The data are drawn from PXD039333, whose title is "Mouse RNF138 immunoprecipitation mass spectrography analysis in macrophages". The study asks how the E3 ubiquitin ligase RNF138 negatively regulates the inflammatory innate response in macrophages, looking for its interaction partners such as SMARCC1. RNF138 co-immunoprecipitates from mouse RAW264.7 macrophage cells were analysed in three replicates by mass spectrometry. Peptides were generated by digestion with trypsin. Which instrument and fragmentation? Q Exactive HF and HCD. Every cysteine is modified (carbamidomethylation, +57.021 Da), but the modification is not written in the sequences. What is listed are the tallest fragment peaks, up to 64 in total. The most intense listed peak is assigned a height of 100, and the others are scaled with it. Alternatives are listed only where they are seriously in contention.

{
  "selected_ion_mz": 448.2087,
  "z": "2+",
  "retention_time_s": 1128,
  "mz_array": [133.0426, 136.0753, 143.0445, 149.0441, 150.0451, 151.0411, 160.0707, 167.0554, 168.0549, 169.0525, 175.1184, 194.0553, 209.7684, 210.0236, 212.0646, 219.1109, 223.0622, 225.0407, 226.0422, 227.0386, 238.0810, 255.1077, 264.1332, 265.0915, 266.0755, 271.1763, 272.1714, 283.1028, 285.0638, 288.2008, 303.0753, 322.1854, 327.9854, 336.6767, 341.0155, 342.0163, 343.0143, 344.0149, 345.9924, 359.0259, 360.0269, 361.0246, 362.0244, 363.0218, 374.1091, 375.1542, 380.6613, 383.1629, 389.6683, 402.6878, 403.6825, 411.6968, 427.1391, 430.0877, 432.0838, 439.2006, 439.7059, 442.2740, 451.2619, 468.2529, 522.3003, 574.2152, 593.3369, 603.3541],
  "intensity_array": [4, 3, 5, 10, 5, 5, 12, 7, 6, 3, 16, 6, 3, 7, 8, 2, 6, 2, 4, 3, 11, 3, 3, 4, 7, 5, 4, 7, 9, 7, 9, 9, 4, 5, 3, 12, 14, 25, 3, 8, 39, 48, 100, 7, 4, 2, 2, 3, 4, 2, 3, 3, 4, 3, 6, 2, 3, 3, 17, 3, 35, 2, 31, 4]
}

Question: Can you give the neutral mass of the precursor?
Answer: 894.403 Da, i.e. (m/z − 1.00728) × 2.

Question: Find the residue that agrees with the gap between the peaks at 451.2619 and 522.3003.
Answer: It works out to 71.0384, which fits alanine (A) (residue mass 71.0371).

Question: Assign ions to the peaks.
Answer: 175.1184 -> y1 +R; 288.2008 -> y2 +L; 451.2619 -> y3 +Y; 522.3003 -> y4 +A; 593.3369 -> y5 +A; 143.0445 -> b1 +(+27.99)-N; 303.0753 -> b2 +C; 374.1091 -> b3 +A; 271.1763 -> y2-NH3; 285.0638 -> b2-H2O; 427.1391 -> b4-H2O; 439.2006 -> p-H2O^2; 133.0426 -> imm C(cam); 136.0753 -> imm Y; 439.7059 -> p-H2O^2 M+1

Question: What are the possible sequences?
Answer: (+27.99)-NCAAYLR
Probability: 0.90
Alternatives: n/a